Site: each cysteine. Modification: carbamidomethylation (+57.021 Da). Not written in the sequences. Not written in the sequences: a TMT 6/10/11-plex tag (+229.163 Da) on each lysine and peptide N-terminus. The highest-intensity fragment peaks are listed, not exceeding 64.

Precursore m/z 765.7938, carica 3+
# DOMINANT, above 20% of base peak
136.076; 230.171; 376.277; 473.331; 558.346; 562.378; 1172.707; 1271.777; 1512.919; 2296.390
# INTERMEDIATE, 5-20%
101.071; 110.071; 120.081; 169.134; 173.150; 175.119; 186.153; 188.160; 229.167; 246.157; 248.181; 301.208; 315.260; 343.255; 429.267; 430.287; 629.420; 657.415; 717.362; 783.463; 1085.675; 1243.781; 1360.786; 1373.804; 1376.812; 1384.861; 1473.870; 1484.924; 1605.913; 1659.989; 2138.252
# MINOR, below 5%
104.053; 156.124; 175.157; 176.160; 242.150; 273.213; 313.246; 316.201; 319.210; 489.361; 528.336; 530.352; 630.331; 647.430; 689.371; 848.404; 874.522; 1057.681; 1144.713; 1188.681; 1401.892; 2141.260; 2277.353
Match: AQVAKESVLQFYPK
Conf.: firm, 99%
Molecular formula: C99[13C]12H178N21[15N]3O27; Calculated mass: 2294.3607 Da; Mass error: -0.5 ppm; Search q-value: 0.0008; From protein: SUMO-activating enzyme subunit 2 (UBA2, Q9UBT2); Precursor neutral mass: 2294.360 Da; Residues whose order the peaks leave open: A4-E6
Assigned peaks: cleaved tag at 230.171, y_2 at 473.331, y_1 at 376.277, b_8 at 1271.777, b_10 at 1512.919, int AKE at 558.346, b_7 at 1172.707, Y immonium at 136.076, int VAKE at 657.415, b_9 at 1384.861, a_8 at 1243.781, F immonium at 120.081, b_1 at 301.208, b_6 at 1085.675, b_2 at 429.267, Q immonium at 101.071, b_11 at 1659.989, y_4 at 783.463, a_10 at 1484.924, a_7 at 1144.713, a_1 at 273.213, b_3 at 528.336, a_6 at 1057.681

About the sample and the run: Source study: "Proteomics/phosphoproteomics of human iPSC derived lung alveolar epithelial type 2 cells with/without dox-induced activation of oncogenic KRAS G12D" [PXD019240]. Sample organism: Homo sapiens. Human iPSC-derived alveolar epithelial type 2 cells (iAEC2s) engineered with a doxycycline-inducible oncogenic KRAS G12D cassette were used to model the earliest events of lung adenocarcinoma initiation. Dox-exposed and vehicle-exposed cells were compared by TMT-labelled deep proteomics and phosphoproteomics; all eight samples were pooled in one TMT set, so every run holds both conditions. enzyme=trypsin. Measured on Q Exactive HF-X. Note that fragments of known charge are reported as if singly charged.